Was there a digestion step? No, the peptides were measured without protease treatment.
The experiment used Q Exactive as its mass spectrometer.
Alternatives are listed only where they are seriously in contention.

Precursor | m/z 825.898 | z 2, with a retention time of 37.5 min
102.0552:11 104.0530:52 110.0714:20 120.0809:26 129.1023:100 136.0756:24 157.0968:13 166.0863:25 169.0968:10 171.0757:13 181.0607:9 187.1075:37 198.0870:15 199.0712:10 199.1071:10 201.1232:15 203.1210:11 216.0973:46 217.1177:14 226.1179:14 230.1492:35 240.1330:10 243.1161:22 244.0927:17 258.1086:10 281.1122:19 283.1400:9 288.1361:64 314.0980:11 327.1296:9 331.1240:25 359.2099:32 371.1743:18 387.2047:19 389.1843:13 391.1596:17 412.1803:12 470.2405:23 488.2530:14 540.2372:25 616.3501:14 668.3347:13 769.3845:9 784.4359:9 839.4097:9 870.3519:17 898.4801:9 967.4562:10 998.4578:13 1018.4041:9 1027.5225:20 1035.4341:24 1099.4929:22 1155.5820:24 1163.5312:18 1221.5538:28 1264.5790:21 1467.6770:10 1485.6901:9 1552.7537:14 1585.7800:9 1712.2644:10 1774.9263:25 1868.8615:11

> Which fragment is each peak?
y1 +F 166.0863, y2 +D 281.1122, y9 1035.4341, y10 +K 1163.5312, y11 +T 1264.5790, b2 +VG 157.0968, b3 +M 288.1361, b4 +V 387.2047, b5 +T 488.2530, b6 +K 616.3501, b8 +PA 784.4359, b9 +N 898.4801, b10 +E 1027.5225, b11 +Q 1155.5820, b14 +SQD 1485.6901, y3-18 391.1596, y9-17 1018.4041, b5-18 470.2405, b14-18 1467.6770, a2 129.1023, a4 359.2099, internal PA 169.0968, internal QS-18 198.0870, internal VT 201.1232, internal QS 216.0973, internal TK 230.1492, internal NE 244.0927, internal EQ 258.1086, internal PAN 283.1400, internal SQD 331.1240, internal GMVT 389.1843, internal PANE 412.1803, internal PANEQ 540.2372, imm(E) 102.0552, imm(M) 104.0530, imm(F) 120.0809

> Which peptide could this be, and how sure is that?
VGMVTKPANEQSQDF (confident)

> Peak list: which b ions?
b2, b3, b4, b5, b6, b8, b9, b10, b11 and b14.

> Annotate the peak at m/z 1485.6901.
The m/z 1485.6901 peak is b14, meaning the first 14 residues (VGMVTKPANEQSQD), charge 1+.